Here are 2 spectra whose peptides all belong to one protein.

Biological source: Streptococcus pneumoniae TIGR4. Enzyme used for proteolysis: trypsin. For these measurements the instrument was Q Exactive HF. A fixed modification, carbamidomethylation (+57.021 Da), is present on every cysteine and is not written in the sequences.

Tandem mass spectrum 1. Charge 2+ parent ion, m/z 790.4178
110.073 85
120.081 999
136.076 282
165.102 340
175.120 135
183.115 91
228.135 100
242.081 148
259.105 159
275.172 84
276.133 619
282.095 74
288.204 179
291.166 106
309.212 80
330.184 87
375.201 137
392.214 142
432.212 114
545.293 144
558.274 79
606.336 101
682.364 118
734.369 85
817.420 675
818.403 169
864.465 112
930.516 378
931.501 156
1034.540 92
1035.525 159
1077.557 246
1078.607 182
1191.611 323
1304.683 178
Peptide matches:
1) FQLNFIGTNAGELR	0.99
Peak identities: 175.120: y1, 288.204: y2, 817.420: y8, 930.516: y9, 1077.557: y10, 1191.611: y11, 1304.683: y12, 276.133: b2, 1035.525: b9, 259.105: b2-NH3, 228.135: internal LN, 375.201: internal LNF, 120.081: imm(F)

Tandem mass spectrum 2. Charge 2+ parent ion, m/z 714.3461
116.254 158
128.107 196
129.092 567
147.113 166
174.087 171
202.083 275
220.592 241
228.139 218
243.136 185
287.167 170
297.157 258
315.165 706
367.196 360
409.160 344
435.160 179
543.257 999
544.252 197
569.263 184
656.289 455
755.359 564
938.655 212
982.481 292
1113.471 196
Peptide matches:
1) NSLMNIVSSDGYK	0.99
Peak identities: 147.113: y1, 367.196: y3, 569.263: y5, 656.289: y6, 755.359: y7, 982.481: y9, 202.083: b2, 315.165: b3, 297.157: b3-H2O, 174.087: a2, 287.167: a3

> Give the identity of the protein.
Capsular polysaccharide biosynthesis protein Cps4G (cps4G, A0A0H2UNE9).

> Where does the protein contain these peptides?
NSLMNIVSSDGYK (133-145), FQLNFIGTNAGELR (206-219).

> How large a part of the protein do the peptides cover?
The sequence coverage is 27 of 358 residues, equal to 8%.